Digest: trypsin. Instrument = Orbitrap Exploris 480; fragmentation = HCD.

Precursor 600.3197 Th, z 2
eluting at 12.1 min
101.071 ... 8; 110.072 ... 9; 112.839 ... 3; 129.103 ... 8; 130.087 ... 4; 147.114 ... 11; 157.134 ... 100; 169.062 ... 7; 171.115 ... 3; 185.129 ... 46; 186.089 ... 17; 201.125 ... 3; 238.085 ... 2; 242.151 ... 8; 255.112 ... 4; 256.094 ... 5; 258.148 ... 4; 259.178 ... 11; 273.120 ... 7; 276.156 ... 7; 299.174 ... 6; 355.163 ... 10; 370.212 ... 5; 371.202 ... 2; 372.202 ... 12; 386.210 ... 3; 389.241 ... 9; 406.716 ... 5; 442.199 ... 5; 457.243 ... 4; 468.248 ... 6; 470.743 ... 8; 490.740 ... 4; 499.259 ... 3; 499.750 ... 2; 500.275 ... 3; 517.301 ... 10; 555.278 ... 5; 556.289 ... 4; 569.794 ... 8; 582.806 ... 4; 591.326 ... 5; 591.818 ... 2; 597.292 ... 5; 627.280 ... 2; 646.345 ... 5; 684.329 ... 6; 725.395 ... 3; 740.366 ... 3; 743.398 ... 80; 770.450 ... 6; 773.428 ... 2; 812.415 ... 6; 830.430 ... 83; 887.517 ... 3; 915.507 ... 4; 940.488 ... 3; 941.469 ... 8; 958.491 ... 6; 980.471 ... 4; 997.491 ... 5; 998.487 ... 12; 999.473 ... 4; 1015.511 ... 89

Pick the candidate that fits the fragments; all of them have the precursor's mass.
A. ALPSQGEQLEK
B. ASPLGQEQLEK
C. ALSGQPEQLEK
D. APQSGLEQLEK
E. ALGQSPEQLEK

Result: E, ALGQSPEQLEK. The counts of b and y ions that match are 7 for A, 5 for B, 10 for C, 5 for D and 14 for E.

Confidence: secure, 99%
Annotation: [(157.134, "a2"), (1015.511, "y9"), (830.430, "y7"), (743.398, "y6"), (185.129, "b2"), (186.089, "internal-GQ"), (372.202, "y6++"), (998.487, "y9-NH3"), (147.114, "y1"), (517.301, "y4"), (355.163, "internal-PEQ"), (389.241, "y3"), (129.103, "y1-H2O"), (101.071, "immonium Q"), (242.151, "b3"), (941.469, "y8-NH3"), (470.743, "y8-H2O++"), (276.156, "y2"), (273.120, "internal-GQS"), (958.491, "y8"), (812.415, "y7-H2O"), (299.174, "internal-LGQ"), (468.248, "internal-PEQL"), (646.345, "y5"), (597.292, "internal-PEQLE"), (370.212, "b4"), (406.716, "y7-H2O++"), (442.199, "internal-QSPE"), (457.243, "b5"), (130.087, "y1-NH3"), (556.289, "y10-NH3++"), (255.112, "internal-GQS-H2O"), (258.148, "y2-H2O"), (500.275, "y4-NH3"), (499.259, "y9-H2O++"), (171.115, "internal-LG"), (499.750, "y9-NH3++")]